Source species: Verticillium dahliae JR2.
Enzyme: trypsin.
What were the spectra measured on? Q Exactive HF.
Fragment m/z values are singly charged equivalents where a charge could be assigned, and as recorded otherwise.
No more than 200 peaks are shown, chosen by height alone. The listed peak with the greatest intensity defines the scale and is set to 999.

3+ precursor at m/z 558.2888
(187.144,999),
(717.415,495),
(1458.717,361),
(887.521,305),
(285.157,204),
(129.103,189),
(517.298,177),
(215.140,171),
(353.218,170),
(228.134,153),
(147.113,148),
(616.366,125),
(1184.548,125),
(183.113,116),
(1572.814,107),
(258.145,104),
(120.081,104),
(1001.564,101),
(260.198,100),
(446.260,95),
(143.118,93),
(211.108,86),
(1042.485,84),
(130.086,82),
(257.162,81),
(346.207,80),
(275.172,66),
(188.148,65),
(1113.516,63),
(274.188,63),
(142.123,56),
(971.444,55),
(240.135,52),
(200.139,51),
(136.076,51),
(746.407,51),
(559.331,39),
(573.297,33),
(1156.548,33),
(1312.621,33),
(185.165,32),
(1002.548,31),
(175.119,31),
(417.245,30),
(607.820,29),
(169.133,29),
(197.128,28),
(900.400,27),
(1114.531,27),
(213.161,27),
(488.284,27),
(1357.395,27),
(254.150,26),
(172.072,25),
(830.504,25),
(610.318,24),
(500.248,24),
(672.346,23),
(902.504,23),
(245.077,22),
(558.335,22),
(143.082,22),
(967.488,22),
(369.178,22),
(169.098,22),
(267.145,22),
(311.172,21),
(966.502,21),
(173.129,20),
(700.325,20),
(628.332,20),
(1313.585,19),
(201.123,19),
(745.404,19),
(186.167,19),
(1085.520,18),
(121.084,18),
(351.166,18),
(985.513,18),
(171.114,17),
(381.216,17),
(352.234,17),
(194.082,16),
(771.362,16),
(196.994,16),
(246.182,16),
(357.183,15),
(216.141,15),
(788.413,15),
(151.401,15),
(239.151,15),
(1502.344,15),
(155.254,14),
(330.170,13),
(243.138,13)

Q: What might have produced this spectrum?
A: TLDEVRAEAEAAAAQK - 0.99

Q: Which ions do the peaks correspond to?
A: y1-H2O = 129.10, y1-NH3 = 130.09, y1 = 147.11, a2 = 187.14, a2 isotope = 188.15, b2-H2O = 197.13, b2 = 215.14, b2 isotope = 216.14, y2-H2O = 257.16, y2-NH3 = 258.15, y2 = 275.17, AAAA internal = 285.16, b3 = 330.17, y3 = 346.21, y4 = 417.25, y5 = 488.28, DEVR internal = 500.25, y12 2+ = 607.82, y13 2+ = 672.35, b9-H2O = 967.49, b9 = 985.51, y14 = 1458.72

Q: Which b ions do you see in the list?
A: b2, b3 and b9.